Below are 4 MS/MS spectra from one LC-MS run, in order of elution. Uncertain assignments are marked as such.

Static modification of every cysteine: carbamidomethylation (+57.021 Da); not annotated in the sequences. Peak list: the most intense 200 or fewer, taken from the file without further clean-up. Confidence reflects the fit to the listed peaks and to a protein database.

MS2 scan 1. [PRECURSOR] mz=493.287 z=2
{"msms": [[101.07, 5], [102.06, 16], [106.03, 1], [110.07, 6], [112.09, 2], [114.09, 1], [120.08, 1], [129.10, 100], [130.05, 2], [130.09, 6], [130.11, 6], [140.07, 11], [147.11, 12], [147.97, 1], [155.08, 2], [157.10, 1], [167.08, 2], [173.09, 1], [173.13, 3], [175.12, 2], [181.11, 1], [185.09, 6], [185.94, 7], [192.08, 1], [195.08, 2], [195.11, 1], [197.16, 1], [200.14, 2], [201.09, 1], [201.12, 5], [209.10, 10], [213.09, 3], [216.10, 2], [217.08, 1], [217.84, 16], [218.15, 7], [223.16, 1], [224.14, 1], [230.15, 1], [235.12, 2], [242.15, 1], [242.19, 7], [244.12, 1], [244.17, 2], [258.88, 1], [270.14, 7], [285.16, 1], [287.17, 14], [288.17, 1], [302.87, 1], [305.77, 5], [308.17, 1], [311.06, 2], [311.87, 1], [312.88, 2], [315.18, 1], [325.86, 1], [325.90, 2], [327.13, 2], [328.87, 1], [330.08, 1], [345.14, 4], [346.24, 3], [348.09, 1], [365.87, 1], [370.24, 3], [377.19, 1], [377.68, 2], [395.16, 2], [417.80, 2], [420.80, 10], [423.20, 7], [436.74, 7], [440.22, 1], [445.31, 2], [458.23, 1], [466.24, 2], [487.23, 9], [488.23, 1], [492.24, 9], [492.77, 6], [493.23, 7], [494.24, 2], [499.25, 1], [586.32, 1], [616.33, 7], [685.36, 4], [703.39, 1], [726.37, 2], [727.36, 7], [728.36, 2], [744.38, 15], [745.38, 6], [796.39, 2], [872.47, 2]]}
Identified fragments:
m/z 129.10: y1-H2O
m/z 102.06: imm. E
m/z 744.38: y7
m/z 287.17: y3
m/z 147.11: y1
m/z 727.36: y7-NH3
m/z 218.15: y2
m/z 270.14: y3-NH3
m/z 616.33: y6
m/z 242.19: b2
m/z 436.74: y8^2
m/z 130.09: y1-NH3
m/z 130.11: y1-H2O+i
m/z 101.07: imm. Q
m/z 201.12: y2-NH3
m/z 345.14: int(QSE)
m/z 370.24: b3
m/z 726.37: y7-H2O
m/z 728.36: y7-NH3+i
m/z 872.47: y8
m/z 200.14: y2-H2O
m/z 327.13: int(QSE-H2O)
m/z 586.32: b5
m/z 458.23: int(QSEL)
m/z 288.17: y3+i
Likeliest peptide: IKQSELS(-18.01)AK (probable, 90%)
Bonds covered: 7 of 8 | Order taken from the database: S4-E5

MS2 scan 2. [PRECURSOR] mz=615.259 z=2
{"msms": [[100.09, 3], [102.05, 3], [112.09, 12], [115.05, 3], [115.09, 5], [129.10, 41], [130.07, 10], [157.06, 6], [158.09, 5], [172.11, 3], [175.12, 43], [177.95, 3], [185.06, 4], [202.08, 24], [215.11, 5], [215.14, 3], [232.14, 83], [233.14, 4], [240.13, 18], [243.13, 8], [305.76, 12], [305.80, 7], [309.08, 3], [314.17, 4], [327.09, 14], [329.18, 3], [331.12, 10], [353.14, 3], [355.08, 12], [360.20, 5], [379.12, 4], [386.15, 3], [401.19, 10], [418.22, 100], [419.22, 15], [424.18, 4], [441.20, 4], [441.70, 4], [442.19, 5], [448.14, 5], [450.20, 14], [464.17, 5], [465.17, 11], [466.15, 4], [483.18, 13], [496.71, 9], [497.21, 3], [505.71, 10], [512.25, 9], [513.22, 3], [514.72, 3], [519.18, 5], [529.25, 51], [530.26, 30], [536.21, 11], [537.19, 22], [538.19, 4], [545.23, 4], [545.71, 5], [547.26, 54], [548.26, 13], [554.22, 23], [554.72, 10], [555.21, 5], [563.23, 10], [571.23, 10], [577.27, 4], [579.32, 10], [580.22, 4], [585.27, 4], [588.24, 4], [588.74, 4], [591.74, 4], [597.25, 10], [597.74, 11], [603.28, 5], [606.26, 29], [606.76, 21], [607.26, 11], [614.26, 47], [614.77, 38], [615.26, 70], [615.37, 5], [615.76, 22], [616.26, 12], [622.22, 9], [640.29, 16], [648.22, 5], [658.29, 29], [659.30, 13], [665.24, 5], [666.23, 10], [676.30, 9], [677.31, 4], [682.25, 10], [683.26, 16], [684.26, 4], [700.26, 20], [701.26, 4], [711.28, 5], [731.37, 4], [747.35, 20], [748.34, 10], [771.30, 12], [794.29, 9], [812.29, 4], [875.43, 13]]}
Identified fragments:
m/z 418.22: y3
m/z 232.14: y2
m/z 615.26: precursor^2
m/z 547.26: y4
m/z 529.25: y4-H2O
m/z 175.12: y1
m/z 530.26: y4-H2O+i
m/z 606.26: precursor-H2O^2
m/z 658.29: y5-H2O
m/z 202.08: b2
m/z 554.22: b5
m/z 537.19: b5-NH3
m/z 615.76: precursor^2+i
m/z 606.76: precursor-H2O^2+i
m/z 747.35: y6
m/z 683.26: b6
m/z 419.22: y3+i
m/z 327.09: a3
m/z 875.43: y7
m/z 483.18: b4
m/z 548.26: y4+i
m/z 659.30: y5-H2O+i
m/z 355.08: b3
m/z 112.09: imm. R-NH3
m/z 616.26: precursor^2+2i
m/z 465.17: b4-H2O
m/z 536.21: b5-H2O
m/z 607.26: precursor-H2O^2+2i
m/z 563.23: y9-NH3^2
m/z 401.19: y3-NH3
m/z 666.23: b6-NH3
m/z 505.71: y8-H2O^2
m/z 794.29: b7-H2O
m/z 676.30: y5
m/z 158.09: y1-NH3
m/z 665.24: b6-H2O
m/z 215.11: y2-NH3
m/z 233.14: y2+i
m/z 812.29: b7
m/z 466.15: b4-NH3
m/z 677.31: y5+i
m/z 185.06: b2-NH3
m/z 684.26: b6+i
m/z 538.19: b5-NH3+i
m/z 102.05: imm. E
m/z 514.72: y8^2
m/z 353.14: int(E(+23.96)KA)
m/z 329.18: int(KAE)
Likeliest peptide: SNEKAEEWGR and an aluminium ion in place of three protons (+23.958 Da), position not fixed by the fragments (probable, 90%)

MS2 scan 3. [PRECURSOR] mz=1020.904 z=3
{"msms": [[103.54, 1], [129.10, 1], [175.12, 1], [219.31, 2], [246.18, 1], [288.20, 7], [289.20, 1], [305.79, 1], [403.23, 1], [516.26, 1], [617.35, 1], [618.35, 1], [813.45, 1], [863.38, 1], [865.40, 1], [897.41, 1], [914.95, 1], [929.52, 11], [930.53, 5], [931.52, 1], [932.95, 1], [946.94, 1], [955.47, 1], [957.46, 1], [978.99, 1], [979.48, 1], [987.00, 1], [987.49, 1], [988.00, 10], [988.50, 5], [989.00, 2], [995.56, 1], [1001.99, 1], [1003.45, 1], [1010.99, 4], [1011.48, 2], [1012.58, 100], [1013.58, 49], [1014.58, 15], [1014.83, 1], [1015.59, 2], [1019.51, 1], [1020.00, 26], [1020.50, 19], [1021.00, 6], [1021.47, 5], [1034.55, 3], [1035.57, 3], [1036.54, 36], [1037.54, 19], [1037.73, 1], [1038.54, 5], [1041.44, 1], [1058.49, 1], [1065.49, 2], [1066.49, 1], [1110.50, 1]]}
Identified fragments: none
Likeliest peptide: unassigned

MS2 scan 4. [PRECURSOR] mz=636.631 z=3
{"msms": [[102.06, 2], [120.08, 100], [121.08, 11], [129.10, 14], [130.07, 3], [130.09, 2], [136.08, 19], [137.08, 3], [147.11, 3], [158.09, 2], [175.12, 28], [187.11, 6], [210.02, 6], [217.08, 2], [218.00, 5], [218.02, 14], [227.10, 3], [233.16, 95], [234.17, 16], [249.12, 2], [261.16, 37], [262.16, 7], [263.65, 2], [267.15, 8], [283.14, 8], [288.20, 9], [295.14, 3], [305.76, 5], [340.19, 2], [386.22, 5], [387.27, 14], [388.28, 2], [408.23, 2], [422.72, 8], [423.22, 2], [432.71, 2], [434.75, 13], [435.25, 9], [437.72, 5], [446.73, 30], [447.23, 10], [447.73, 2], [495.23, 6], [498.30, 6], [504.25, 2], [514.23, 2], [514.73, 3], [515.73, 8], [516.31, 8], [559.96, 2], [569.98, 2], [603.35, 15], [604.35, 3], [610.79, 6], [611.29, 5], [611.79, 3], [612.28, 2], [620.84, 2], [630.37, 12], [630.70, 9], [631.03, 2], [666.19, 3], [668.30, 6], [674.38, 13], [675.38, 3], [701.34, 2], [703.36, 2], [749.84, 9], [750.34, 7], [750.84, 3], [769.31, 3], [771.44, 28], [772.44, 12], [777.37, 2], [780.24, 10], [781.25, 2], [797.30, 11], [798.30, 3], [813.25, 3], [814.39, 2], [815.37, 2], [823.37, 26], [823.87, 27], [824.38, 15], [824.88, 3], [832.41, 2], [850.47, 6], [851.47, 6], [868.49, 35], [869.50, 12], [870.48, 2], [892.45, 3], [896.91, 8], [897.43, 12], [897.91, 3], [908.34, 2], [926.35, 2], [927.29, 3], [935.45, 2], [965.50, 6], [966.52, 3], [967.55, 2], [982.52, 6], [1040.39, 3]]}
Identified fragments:
m/z 120.08: imm. F
m/z 233.16: a2
m/z 261.16: b2
m/z 868.49: y8
m/z 771.44: y7
m/z 175.12: y1
m/z 136.08: imm. Y
m/z 234.17: a2+i
m/z 603.35: y5
m/z 387.27: y3
m/z 434.75: y8^2
m/z 674.38: y6
m/z 772.44: y7+i
m/z 869.50: y8+i
m/z 797.30: b6
m/z 121.08: imm. F+i
m/z 288.20: y2
m/z 435.25: y8^2+i
m/z 267.15: int(FF-CO)
m/z 516.31: y4
m/z 262.16: b2+i
m/z 965.50: y9-NH3
m/z 498.30: y4-H2O
m/z 851.47: y8-NH3
m/z 982.52: y9
m/z 850.47: y8-H2O
m/z 386.22: y7^2
m/z 798.30: b6+i
m/z 137.08: imm. Y+i
m/z 966.52: y9-NH3+i
m/z 675.38: y6+i
m/z 604.35: y5+i
m/z 1040.39: b8
m/z 295.14: int(FF)
m/z 217.08: int(SE)
m/z 408.23: b3
m/z 815.37: y14-H2O^2
m/z 158.09: y1-NH3
m/z 102.06: imm. E
m/z 926.35: b7
m/z 908.34: b7-H2O
m/z 388.28: y3+i
Likeliest peptide: IFFYDSENPPASEVLR + an aluminium ion in place of three protons (+23.958 Da) (site open) (probable, 90%)

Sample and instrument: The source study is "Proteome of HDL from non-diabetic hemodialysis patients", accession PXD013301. Origin (species): Homo sapiens. HDL isolated from EDTA plasma by stepwise KBr density-gradient ultracentrifugation; reduced, alkylated, trypsin-digested, C18 desalted; nano-RSLC C18 coupled to Q Exactive HF, Top 20 HCD data-dependent acquisition, label-free quantification. Experimental condition: material: HDL from plasma; clinical group: healthy control (potential kidney donor). Digestion was done with trypsin.